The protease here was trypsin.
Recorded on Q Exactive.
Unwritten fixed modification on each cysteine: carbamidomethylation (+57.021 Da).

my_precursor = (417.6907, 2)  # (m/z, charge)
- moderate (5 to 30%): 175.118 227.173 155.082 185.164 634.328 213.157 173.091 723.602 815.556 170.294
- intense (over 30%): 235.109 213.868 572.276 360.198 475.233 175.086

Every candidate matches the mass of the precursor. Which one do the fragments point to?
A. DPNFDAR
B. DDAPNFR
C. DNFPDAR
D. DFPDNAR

Select D (DFPDNAR). The number of matched b and y ions is 1 for A, 1 for B, 1 for C and 4 for D.

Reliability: 0.98
Peak labels: 175.118 [y1], 360.198 [y3], 475.233 [y4], 572.276 [y5], 235.109 [a2]